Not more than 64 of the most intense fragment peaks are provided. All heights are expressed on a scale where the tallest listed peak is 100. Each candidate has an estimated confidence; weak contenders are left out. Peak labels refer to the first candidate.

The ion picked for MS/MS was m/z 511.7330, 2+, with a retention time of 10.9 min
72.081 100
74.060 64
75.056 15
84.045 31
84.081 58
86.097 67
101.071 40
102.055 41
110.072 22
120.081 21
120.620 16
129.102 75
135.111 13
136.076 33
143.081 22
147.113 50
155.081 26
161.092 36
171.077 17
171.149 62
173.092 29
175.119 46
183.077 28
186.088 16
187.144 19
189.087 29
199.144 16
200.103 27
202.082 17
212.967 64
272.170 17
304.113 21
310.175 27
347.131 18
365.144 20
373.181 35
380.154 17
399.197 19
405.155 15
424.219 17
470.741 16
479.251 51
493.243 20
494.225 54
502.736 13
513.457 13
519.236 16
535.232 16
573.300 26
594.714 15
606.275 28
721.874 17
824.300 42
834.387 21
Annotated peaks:
mz,ion
74.060,a1
84.045,immonium E-18
84.081,immonium K-17
86.097,immonium L/I
102.055,immonium E
129.102,y1-18
147.113,y1
161.092,a2
171.077,b2-18
189.087,b2
304.113,b3
502.736,prec-18^2
519.236,y4
606.275,y5
834.387,y7
Peptide candidates:
  TSDLSEENK (confidence 0.98)
Modified residues: none
Monoisotopic mass: 1021.4564 Da
Explained intensity: 34%
Backbone bonds with an ion: 5 of 8
Species: Bos taurus
Measured neutral mass: 1021.451 Da
Order taken from the database: T1-S2, E6-N8

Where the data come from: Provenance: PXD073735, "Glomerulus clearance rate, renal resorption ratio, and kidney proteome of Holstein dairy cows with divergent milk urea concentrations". The sample under study is from Bos taurus. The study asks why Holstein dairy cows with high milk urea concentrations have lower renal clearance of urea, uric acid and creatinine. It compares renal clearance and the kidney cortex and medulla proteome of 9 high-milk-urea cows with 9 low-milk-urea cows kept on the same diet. Experimental condition: strain: German Holstein; material: kidney cortex and medulla; medium: total mixed ration, 15% crude protein. Proteolytic enzyme: trypsin. Instrument = Q Exactive HF.